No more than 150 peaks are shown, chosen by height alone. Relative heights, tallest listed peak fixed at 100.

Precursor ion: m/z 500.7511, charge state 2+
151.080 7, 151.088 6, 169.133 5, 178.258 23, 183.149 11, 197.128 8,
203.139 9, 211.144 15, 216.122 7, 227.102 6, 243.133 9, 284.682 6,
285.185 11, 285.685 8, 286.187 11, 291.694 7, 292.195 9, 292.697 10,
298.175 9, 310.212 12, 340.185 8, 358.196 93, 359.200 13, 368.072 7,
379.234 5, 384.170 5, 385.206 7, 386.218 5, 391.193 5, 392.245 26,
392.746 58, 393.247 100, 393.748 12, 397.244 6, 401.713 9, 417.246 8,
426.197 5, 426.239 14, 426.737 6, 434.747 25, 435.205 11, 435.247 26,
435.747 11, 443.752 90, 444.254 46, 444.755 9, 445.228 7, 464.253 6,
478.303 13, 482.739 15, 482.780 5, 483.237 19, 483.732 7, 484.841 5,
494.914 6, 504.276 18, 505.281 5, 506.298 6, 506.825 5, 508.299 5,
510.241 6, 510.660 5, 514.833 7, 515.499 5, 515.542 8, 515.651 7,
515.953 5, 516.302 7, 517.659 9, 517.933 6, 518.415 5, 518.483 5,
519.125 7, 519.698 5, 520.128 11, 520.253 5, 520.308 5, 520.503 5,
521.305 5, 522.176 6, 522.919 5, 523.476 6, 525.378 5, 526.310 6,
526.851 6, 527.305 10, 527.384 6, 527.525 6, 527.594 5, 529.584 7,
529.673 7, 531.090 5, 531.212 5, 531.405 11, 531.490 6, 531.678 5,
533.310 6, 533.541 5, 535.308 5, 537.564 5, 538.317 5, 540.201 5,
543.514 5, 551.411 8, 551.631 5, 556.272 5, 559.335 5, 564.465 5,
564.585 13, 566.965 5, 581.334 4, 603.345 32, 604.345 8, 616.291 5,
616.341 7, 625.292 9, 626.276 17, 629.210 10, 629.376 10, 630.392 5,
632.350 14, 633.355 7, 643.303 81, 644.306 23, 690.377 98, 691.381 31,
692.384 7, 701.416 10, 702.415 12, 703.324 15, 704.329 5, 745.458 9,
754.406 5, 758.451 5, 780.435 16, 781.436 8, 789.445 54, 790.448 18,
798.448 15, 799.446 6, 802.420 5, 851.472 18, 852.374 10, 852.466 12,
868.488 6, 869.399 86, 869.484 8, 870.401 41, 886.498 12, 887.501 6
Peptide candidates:
1) SPISNGSPEL: 0.99
Precursor error: +0.4 ppm
Bond coverage: 5 of 9
Protein: ETS-related transcription factor Elf-2 (ELF2, Q15723)
Species: Homo sapiens
Precursor neutral mass: 999.488 Da
Residues whose order the peaks leave open: S1-I3, N5-G6, P8-E9
What each peak is: 243.133 y2-H2O; 298.175 b3; 340.185 y3-H2O; 358.196 y3; 359.200 y3 iso1; 385.206 b4; 445.228 y4; 556.272 b6; 616.291 y6; 625.292 b7-H2O; 626.276 b7-NH3; 643.303 b7; 644.306 b7 iso1; 703.324 y7; 704.329 y7 iso1; 852.374 b9-NH3; 869.399 b9; 870.401 b9 iso1

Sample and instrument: Sample source (organism): Homo sapiens. Sample conditions: material: brain tumor tissue; clinical group: medulloblastoma; extract: HLA class I immunoprecipitation (W6/32). No protease was added before measurement. The fragmentation method was CID, and the measurements were made on Orbitrap Fusion Lumos.